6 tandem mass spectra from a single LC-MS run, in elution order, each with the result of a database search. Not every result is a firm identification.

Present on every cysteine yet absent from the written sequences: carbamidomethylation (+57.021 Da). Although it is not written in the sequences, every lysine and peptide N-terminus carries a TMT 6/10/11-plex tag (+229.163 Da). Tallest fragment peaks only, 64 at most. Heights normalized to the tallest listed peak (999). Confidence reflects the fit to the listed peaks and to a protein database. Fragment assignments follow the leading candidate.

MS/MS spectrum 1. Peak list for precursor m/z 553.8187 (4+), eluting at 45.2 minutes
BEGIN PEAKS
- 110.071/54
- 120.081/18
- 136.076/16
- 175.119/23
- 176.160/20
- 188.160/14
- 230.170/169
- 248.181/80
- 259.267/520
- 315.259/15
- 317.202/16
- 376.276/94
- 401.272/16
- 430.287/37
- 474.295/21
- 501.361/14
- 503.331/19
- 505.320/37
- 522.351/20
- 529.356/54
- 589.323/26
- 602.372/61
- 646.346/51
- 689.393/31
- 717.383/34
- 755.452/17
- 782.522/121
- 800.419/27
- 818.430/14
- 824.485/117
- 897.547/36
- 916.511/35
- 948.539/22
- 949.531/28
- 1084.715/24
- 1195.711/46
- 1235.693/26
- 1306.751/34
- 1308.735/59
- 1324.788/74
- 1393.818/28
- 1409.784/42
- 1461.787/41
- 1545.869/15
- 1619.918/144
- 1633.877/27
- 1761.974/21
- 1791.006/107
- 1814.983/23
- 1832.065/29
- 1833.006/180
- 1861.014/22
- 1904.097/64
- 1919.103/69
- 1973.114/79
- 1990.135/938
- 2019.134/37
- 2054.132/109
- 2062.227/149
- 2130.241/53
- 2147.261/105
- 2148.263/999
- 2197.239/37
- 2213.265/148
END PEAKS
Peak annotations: y1 +R 175.119, y4 +HIK 782.522, y5 +N[Deamidated] 897.547, y8 +NAL 1195.711, b2 +MI 474.295, b3 +D 589.323, b4 +G 646.346, b5 +A 717.383, b6 +T 818.430, y9-NH3 1306.751, y10-NH3++ 689.393, b6-H2O 800.419, imm(H) 110.071, tag ion 230.170
Interpretation: MIDGATAQNALN[Deamidated]HIKR
Conf.: likely, 75%
Lower-ranked matches: MIDGATAQNALNHIKR picked at isotope +1 (long shot, 10%)
Either deamidation, or the instrument picked a heavier isotope.

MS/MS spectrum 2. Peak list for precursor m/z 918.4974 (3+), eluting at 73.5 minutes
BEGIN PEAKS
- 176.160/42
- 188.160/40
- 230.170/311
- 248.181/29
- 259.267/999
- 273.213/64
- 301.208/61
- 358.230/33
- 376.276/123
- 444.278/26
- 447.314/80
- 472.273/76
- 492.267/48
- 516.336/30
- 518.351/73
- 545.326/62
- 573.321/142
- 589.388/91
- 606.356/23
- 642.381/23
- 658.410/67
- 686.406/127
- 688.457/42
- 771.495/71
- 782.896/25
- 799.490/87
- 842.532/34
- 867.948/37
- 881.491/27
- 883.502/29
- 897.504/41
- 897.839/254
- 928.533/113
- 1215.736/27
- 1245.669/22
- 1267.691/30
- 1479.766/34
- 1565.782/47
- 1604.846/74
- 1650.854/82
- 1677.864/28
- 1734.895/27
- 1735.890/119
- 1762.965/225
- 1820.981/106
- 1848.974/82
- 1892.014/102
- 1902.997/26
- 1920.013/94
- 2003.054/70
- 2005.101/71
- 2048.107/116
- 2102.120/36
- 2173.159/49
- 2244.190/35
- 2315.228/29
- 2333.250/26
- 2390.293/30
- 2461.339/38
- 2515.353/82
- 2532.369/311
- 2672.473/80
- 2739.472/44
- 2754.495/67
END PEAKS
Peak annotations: nothing assigned
Interpretation: none found

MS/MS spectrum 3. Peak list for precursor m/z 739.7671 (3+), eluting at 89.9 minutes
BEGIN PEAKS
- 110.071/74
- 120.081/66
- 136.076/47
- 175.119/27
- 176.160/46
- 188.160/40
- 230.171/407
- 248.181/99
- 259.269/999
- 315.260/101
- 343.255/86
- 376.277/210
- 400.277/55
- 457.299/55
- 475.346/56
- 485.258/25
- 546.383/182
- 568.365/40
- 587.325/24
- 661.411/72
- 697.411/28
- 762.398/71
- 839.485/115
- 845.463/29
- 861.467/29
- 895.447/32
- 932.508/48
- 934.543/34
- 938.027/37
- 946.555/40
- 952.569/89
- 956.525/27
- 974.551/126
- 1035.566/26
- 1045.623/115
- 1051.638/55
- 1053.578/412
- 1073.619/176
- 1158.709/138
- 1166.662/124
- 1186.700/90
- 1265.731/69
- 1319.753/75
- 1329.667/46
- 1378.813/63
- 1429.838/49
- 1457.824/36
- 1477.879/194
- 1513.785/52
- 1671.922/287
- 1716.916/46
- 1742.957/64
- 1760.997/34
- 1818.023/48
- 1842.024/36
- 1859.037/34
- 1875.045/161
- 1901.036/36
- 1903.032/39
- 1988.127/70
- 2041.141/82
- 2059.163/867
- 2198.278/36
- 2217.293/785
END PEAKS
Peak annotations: nothing assigned
Interpretation: not identified

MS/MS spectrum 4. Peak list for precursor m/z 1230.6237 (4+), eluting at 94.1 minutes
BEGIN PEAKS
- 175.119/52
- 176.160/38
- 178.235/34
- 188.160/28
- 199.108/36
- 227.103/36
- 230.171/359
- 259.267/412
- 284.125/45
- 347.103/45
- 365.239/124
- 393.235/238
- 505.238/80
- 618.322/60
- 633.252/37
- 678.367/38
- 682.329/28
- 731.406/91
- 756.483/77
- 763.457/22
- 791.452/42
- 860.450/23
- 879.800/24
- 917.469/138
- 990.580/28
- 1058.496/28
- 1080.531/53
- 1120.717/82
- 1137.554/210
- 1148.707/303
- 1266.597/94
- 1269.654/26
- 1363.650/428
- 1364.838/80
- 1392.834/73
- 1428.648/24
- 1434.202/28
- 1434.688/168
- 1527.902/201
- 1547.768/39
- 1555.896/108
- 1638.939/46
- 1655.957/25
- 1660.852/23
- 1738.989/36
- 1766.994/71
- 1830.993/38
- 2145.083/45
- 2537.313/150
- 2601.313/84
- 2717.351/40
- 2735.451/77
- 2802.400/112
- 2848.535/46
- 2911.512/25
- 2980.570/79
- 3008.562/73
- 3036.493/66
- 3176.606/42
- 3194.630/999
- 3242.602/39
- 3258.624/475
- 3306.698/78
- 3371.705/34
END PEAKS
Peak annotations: y1 +R 175.119, y5 505.238, y6 +I 618.322, y7 +I 731.406, y8 +E 860.450, y9 +G 917.469, y10 +Y 1080.531, y11 +G 1137.554, y12 +E 1266.597, y13 +P 1363.650, y13++ 682.329, y14 +A 1434.688, y15 +I 1547.768, y16 +L 1660.852, b1 +Y 393.235, b4 +PTS 678.367, b5 +L 791.452, b6 +K 1148.707, b8 +PF 1392.834, b9 +Y 1555.896, b11 +M[Oxidation]Q 1830.993, b18 2601.313, b24 3258.624, b25 +L 3371.705, b10-CH4SO 1638.939, b11-CH4SO 1766.994, b18-CH4SO 2537.313, b20-CH4SO 2735.451, b21-CH4SO 2848.535, b22-CH4SO 3008.562, b24-CH4SO 3194.630, a1 365.239, a5 763.457, a6 1120.717, a8 1364.838, a9 1527.902, internal PT 199.108, internal PE 227.103, internal PEG 284.125, internal CAD 347.103, internal PEGYGE 633.252, internal PTSLK 756.483, tag ion 230.171
Interpretation: YPTSLKPFYM[Oxidation]QPASDREDVVLCADLIAPEGYGEIIGGSER picked at isotope +1
Conf.: near certain, 99%

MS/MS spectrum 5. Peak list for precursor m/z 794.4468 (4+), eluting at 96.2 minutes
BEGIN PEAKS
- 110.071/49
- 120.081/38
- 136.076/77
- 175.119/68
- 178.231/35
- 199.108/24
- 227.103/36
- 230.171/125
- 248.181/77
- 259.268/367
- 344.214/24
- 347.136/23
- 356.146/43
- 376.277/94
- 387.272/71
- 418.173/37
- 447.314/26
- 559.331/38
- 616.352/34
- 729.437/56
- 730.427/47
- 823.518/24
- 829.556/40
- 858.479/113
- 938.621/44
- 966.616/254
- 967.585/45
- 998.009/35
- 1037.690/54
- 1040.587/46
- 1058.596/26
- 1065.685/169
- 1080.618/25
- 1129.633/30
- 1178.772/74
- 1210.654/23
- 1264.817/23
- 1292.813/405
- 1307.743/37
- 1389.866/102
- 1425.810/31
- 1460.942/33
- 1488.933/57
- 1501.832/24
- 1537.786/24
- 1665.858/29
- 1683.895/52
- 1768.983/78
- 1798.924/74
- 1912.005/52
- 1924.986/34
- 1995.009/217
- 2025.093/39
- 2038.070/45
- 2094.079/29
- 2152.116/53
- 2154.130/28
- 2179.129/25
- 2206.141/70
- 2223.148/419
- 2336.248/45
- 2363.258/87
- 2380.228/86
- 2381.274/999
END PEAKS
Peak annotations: y1 +R 175.119, y7 823.518, y9 +QE 1080.618, y11 +NL 1307.743, y13 +GH 1501.832, y16 +PGI 1768.983, b3 +LTN[Deamidated] 559.331, b4 +G 616.352, b5 +I 729.437, b6 +E 858.479, b8 +VT 1058.596, b9 +A 1129.633, b8-H2O 1040.587, imm(H) 110.071, imm(Y) 136.076, tag ion 230.171
Interpretation: LTN[Deamidated]GIEVTAYIPGIGHNLQEHSVVLIR picked at isotope +1
Conf.: likely, 70%

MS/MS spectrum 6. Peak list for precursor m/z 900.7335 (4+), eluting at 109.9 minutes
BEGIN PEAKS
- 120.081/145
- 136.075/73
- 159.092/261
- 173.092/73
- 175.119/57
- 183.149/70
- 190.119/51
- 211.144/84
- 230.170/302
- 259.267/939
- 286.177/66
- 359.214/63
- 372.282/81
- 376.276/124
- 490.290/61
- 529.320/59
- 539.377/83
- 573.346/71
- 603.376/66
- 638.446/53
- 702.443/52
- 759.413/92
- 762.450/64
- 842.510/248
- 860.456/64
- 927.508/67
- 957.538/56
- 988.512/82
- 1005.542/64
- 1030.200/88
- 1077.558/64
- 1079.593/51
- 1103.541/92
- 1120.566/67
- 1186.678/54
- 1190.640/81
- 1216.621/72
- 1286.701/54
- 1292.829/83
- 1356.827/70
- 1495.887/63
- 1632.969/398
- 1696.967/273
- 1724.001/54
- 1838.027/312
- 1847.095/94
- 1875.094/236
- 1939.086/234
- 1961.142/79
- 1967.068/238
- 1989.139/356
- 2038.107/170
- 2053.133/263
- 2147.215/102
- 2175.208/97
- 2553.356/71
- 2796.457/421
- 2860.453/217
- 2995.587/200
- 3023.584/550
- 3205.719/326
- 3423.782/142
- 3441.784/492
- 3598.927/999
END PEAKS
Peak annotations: y1 +R 175.119, y4 +YFK 842.510, y5 +D 957.538, y8 +SIE 1286.701, b1 +E 359.214, b3 +TI 573.346, b5 +AN[Deamidated] 759.413, b6 +T 860.456, b15 1838.027, b16 +E 1967.068, b17 +A 2038.107, a16 1939.086, precursor 3598.927, imm(F) 120.081, imm(Y) 136.075, tag ion 230.170
Interpretation: ETIAN[Deamidated]TLGRPLVLNDEAFQSIEDYFKR picked at isotope +1
Conf.: very likely, 85%

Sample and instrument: Sample source (organism): Bacillus subtilis PY79. Recorded for this sample: strain: PY79; material: mature spores; extract: high pH reversed-phase peptide fraction; fraction: 5. Peptides were generated by digestion with trypsin. MS used: Orbitrap Fusion.